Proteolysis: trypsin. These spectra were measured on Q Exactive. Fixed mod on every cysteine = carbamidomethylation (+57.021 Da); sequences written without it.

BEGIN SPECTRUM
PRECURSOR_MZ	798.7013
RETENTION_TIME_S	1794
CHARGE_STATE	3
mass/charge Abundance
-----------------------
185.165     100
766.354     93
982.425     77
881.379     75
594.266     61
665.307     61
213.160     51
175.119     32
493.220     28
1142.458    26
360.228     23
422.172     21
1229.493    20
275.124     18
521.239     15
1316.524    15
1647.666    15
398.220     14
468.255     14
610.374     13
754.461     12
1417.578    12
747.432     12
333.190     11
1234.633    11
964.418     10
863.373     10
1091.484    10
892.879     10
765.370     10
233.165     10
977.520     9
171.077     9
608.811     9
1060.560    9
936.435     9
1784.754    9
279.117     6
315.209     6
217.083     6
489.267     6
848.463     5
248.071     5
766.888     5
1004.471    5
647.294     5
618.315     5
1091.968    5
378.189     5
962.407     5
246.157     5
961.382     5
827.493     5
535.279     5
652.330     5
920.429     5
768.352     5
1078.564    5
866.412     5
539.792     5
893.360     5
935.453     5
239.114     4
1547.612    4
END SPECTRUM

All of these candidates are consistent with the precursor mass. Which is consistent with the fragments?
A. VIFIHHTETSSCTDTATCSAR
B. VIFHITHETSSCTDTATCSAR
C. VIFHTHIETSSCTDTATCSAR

Result: A, VIFIHHTETSSCTDTATCSAR.

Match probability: 99%
Identified fragments:
m/z 185.165: a2+
m/z 766.354: y7+
m/z 982.425: y9+
m/z 881.379: y8+
m/z 594.266: y5+
m/z 665.307: y6+
m/z 213.160: b2+
m/z 175.119: y1+
m/z 493.220: y4+
m/z 1142.458: y10+
m/z 360.228: b3+
m/z 1229.493: y11+
m/z 275.124: HH internal
m/z 1316.524: y12+
m/z 1647.666: y15+
m/z 398.220: FIH internal
m/z 610.374: b5+
m/z 1417.578: y13+
m/z 747.432: b6+
m/z 333.190: y3+
m/z 1234.633: b11-H2O+
m/z 964.418: y9-H2O+
m/z 863.373: y8-H2O+
m/z 1091.484: y19++
m/z 892.879: y16++
m/z 977.520: b8+
m/z 1060.560: b9-H2O+
m/z 217.083: TD internal
m/z 489.267: b8++
m/z 248.071: SC internal
m/z 647.294: y6-H2O+
m/z 246.157: y2+
m/z 961.382: y17++
m/z 535.279: FIHH internal
m/z 1078.564: b9+
m/z 539.792: b9++
m/z 239.114: HT internal